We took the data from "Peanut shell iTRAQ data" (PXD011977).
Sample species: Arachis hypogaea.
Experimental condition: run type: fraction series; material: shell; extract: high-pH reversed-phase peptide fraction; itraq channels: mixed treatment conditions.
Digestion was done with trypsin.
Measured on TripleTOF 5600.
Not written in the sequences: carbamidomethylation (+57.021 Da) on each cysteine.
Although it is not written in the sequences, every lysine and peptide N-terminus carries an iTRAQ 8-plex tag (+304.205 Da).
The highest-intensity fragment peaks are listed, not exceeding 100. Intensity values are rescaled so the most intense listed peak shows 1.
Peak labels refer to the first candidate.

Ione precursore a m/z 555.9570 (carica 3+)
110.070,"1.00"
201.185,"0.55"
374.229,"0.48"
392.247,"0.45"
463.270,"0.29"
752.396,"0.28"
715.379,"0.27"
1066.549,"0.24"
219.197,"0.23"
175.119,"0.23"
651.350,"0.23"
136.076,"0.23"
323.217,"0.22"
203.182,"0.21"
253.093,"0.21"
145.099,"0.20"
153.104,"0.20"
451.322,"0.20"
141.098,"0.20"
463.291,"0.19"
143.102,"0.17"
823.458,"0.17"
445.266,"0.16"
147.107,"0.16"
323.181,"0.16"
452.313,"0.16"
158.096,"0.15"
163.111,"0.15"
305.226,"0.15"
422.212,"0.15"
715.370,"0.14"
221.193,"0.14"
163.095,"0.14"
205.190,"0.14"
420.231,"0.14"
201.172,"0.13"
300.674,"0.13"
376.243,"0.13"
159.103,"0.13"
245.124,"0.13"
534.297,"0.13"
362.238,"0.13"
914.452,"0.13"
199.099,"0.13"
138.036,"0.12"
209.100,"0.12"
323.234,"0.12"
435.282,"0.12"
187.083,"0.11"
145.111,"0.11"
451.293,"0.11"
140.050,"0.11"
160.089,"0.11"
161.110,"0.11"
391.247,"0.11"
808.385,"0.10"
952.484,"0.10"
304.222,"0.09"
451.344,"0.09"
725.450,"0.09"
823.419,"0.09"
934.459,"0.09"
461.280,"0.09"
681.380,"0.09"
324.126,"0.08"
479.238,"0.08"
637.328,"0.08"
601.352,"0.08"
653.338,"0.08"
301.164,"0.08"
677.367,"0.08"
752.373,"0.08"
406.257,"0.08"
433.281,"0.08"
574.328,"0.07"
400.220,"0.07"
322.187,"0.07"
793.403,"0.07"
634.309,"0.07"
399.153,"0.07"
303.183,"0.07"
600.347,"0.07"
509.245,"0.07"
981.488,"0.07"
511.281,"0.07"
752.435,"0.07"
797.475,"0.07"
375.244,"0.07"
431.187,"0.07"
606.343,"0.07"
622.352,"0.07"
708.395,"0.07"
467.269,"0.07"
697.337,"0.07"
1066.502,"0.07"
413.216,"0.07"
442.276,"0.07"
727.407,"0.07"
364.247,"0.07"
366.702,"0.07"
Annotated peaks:
175.119  y1
651.350  y5
752.396  y6
823.419  y7
1066.502  y9
392.247  b1
600.347  b3
300.674  b3(2+)
715.370  b4
422.212  b5(2+)
914.452  b6
245.124  y2-NH3
634.309  y5-NH3
934.459  y8-NH3
445.266  b2-H2O
413.216  b5-H2O(2+)
364.247  a1
435.282  a2
110.070  imm(H)
Peptide matches: {"SAHDQATFEISR": "almost certain"}
Formula: C64[13C]7H112N21[15N]O24
Precursor error: +4.0 ppm
Share of listed intensity explained: 26%
Cleavages seen: 7 of 11
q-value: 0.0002
Order not shown by the fragments: A2-H3, F8-S11